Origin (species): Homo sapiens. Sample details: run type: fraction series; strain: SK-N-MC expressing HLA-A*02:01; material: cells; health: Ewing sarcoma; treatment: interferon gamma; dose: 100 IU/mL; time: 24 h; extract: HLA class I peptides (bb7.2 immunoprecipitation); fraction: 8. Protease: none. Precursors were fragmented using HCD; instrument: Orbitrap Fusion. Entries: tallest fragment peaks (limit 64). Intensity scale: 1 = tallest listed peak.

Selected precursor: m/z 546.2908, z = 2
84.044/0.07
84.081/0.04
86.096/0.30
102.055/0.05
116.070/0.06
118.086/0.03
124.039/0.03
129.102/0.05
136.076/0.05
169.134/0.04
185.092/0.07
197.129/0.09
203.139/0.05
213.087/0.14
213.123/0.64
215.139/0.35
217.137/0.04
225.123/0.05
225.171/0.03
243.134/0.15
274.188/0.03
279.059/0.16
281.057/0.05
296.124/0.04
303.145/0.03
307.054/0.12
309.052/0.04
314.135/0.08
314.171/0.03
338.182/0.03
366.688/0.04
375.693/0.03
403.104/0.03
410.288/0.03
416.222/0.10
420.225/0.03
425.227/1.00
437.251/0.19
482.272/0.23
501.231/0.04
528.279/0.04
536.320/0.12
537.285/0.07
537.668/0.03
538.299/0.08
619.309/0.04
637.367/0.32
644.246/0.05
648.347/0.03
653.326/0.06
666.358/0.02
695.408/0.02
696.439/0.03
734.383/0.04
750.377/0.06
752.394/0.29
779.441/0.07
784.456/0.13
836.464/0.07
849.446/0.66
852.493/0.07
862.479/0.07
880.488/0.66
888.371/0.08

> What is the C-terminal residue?
That is valine (V).

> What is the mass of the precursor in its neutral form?
Taking the proton mass 1.00728 off the m/z and then multiplying by 2 gives 1090.567 Da.

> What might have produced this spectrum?
ELPDTVYRV (secure, 99%)

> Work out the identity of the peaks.
y1 = 118.086; y2 = 274.188; y3 = 437.251; y4 = 536.320; y5 = 637.367; y6 = 752.394; y7 = 849.446; y7++ = 425.227; b2 = 243.134; y3-NH3 = 420.225; y6-H2O = 734.383; y7-H2O++ = 416.222; b2-H2O = 225.123; a1 = 102.055; a2 = 215.139; precursor-H2O++ = 537.285; PD-CO internal = 185.092; PD internal = 213.087; PDT-H2O internal = 296.124; PDT internal = 314.135; immonium E-H2O = 84.044; immonium L/I = 86.096; immonium Y = 136.076

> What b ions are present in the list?
b2.

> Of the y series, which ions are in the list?
y1, y2, y3, y4, y5, y6 and y7.

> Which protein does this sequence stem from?
E3 ubiquitin-protein ligase HUWE1 (HUWE1, Q7Z6Z7), residues 1453 to 1461.